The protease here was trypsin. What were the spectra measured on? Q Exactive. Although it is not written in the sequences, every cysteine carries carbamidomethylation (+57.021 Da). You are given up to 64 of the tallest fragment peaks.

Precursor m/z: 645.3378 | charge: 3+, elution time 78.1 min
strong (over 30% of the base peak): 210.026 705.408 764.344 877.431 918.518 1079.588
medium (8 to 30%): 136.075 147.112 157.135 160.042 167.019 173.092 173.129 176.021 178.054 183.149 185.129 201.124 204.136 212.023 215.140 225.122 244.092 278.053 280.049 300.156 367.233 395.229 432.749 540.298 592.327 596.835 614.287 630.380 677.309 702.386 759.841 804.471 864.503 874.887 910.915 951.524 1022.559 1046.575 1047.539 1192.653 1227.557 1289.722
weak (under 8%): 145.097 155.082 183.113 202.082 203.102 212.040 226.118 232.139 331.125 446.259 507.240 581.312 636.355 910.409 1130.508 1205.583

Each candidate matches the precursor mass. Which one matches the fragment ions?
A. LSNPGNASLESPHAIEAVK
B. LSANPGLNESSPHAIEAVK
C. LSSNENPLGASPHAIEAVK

C
The matched b and y ions number 7 for A, 7 for B and 14 for C.

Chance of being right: 99%
Ions assigned: y1 = 147.112; y4 = 446.259; y6 = 630.380; y8 = 864.503; y8^2 = 432.749; y9 = 951.524; y10 = 1022.559; y11 = 1079.588; y11^2 = 540.298; y12 = 1192.653; y12^2 = 596.835; y13 = 1289.722; y14^2 = 702.386; b2 = 201.124; y13-H2O^2 = 636.355; b2-H2O = 183.113; a2 = 173.129; int EAV = 300.156; int SNE = 331.125